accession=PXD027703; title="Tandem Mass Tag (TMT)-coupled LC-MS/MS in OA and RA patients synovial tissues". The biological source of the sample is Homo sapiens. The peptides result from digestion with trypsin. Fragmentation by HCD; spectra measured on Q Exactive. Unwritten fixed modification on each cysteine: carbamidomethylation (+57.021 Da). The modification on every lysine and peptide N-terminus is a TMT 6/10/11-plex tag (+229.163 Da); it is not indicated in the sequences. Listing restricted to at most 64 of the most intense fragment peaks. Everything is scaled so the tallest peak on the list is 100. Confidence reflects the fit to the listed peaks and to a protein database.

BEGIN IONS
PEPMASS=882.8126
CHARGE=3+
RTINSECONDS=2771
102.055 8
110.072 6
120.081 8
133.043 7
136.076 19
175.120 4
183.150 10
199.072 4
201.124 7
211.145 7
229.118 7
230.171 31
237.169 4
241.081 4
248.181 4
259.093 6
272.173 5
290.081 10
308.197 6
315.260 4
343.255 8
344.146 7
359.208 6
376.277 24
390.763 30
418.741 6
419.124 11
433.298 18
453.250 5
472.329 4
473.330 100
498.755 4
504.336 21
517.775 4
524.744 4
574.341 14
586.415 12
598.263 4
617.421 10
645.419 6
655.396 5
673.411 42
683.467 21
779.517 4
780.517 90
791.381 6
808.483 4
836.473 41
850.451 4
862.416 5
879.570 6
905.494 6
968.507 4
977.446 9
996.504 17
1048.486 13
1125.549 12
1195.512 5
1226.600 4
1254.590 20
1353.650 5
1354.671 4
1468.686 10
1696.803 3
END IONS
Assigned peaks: 376.277 (y(1) +K) | 473.330 (y(2) +P) | 237.169 (y(2)²⁺) | 586.415 (y(3) +L) | 683.467 (y(4) +P) | 780.517 (y(5) +P) | 390.763 (y(5)²⁺) | 343.255 (b(1) +L) | 574.341 (b(4) +SGS) | 673.411 (b(5) +V) | 836.473 (b(6) +Y) | 996.504 (b(7) +C) | 1125.549 (b(8) +E) | 1254.590 (b(9) +E) | 1353.650 (b(10) +V) | 1468.686 (b(11) +D) | 1696.803 (b(13) +ID) | 655.396 (b(5)-H2O) | 315.260 (a(1)) | 645.419 (a(5)) | 808.483 (a(6)) | 968.507 (a(7)) | 1226.600 (a(9)) | 183.150 (int PL-CO) | 201.124 (int EV-CO) | 211.145 (int PL) | 229.118 (int EV) | 241.081 (int EE-H2O) | 259.093 (int EE) | 290.081 (int CE) | 308.197 (int PPL) | 344.146 (int EVD) | 419.124 (int CEE) | 102.055 (immonium E) | 133.043 (immonium C(cam)) | 136.076 (immonium Y) | 230.171 (intact tag)
Best match: LSGSVYCEEVDIDAVPPLPK, 0.99
PTMs: only the fixed ones; Chemical formula: C113[13C]8H194N24[15N]2O37S; Intensity explained: 78%; Protein match: Mimecan (OGN, P20774); Position in protein: 100-119; Neutral mass: 2645.416 Da; Peptide ends: one end was not made by the enzyme